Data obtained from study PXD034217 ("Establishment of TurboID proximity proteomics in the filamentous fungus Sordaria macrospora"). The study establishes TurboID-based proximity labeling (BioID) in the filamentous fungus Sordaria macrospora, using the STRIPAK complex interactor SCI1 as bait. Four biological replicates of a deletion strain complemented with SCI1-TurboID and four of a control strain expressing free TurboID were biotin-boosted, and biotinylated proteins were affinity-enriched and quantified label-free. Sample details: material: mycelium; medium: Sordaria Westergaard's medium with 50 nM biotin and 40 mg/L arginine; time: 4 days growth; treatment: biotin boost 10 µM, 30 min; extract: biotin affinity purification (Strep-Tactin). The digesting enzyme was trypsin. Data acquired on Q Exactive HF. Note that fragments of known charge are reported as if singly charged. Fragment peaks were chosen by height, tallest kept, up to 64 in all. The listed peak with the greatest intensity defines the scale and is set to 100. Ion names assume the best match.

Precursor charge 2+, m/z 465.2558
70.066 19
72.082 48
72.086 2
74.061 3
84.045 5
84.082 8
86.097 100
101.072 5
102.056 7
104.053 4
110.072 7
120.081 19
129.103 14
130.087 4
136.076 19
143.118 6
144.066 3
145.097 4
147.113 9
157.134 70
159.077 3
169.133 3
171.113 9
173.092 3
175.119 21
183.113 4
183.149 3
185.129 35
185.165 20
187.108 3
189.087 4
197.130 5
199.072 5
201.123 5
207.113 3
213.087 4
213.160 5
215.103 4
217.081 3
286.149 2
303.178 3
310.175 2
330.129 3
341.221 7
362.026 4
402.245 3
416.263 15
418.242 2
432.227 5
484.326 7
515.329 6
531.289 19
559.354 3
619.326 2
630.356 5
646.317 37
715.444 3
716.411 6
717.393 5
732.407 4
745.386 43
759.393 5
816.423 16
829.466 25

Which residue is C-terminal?
R, arginine.

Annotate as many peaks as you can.
imm. L/I at 86.10, a(2) at 157.13, imm. V at 72.08, y(6) at 745.39, y(5) at 646.32, b(2) at 185.13, y(1) at 175.12, internal LV-28 at 185.17, y(4) at 531.29, y(3) at 416.26, imm. Q at 101.07, internal LV at 213.16, imm. Q-17 at 84.05, internal VD at 215.10, internal VDD at 330.13, y(2) at 303.18, internal VD-28 at 187.11, y(2)-17 at 286.15

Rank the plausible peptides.
  ALVDDLQR [firm]

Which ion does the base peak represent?
The ion observed at m/z 86.097 is imm. L/I. It represents the immonium ion of leucine or isoleucine.

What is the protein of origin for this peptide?
Kinesin-like protein (SMACR_04781, A0A8S9A8R2), residues 705 to 712.

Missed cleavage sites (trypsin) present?
No.

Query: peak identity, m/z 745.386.
That peak, m/z 745.386, is y(6): the last 6 residues (VDDLQR), charge 1+.